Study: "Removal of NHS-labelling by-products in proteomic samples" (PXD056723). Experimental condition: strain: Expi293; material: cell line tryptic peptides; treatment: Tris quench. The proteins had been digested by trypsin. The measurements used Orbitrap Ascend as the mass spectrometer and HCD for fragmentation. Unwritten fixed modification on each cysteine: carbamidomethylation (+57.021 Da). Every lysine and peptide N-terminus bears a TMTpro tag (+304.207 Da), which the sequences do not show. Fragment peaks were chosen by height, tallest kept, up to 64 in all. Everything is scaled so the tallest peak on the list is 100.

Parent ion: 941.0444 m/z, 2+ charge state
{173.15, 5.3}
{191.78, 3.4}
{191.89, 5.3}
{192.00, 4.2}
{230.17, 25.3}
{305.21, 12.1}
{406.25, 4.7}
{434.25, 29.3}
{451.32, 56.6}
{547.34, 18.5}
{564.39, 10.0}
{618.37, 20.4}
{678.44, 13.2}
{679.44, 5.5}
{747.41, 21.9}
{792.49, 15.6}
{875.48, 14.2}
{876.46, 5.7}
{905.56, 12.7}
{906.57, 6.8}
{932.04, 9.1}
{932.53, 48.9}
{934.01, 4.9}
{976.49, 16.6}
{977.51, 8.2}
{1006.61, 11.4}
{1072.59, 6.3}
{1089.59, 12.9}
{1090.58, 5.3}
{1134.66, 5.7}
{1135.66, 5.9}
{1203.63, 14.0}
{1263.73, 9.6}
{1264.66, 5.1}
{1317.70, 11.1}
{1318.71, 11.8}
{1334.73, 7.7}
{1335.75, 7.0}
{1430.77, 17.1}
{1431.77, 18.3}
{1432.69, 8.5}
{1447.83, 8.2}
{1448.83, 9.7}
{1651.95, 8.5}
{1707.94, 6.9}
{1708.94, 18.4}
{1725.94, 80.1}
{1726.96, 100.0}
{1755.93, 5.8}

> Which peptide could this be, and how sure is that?
ELAEQTLNNIK 0.99

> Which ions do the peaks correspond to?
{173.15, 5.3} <n/a>
{191.78, 3.4} <n/a>
{191.89, 5.3} <n/a>
{192.00, 4.2} <n/a>
{230.17, 25.3} <n/a>
{305.21, 12.1} <n/a>
{406.25, 4.7} <a1+>
{434.25, 29.3} <b1+>
{451.32, 56.6} <y1+>
{547.34, 18.5} <b2+>
{564.39, 10.0} <y2+>
{618.37, 20.4} <b3+>
{678.44, 13.2} <y3+>
{679.44, 5.5} <n/a>
{747.41, 21.9} <b4+>
{792.49, 15.6} <y4+>
{875.48, 14.2} <b5+>
{876.46, 5.7} <n/a>
{905.56, 12.7} <y5+>
{906.57, 6.8} <n/a>
{932.04, 9.1} <parent-H2O++>
{932.53, 48.9} <parent-NH3++>
{934.01, 4.9} <n/a>
{976.49, 16.6} <n/a>
{977.51, 8.2} <n/a>
{1006.61, 11.4} <y6+>
{1072.59, 6.3} <b7-NH3+>
{1089.59, 12.9} <b7+>
{1090.58, 5.3} <n/a>
{1134.66, 5.7} <y7+>
{1135.66, 5.9} <y7+ M+1>
{1203.63, 14.0} <b8+>
{1263.73, 9.6} <y8+>
{1264.66, 5.1} <n/a>
{1317.70, 11.1} <b9+>
{1318.71, 11.8} <b9+ M+1>
{1334.73, 7.7} <y9+>
{1335.75, 7.0} <n/a>
{1430.77, 17.1} <b10+>
{1431.77, 18.3} <b10+ M+1>
{1432.69, 8.5} <n/a>
{1447.83, 8.2} <y10+>
{1448.83, 9.7} <y10+ M+1>
{1651.95, 8.5} <n/a>
{1707.94, 6.9} <n/a>
{1708.94, 18.4} <n/a>
{1725.94, 80.1} <n/a>
{1726.96, 100.0} <n/a>
{1755.93, 5.8} <n/a>

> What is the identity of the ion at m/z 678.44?
m/z 678.44, ion y3+, the last 3 residues (NIK), charge 1+.

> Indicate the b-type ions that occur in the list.
b1, b2, b3, b4, b5, b7, b8, b9 and b10.

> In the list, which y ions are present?
y1, y2, y3, y4, y5, y6, y7, y8, y9 and y10.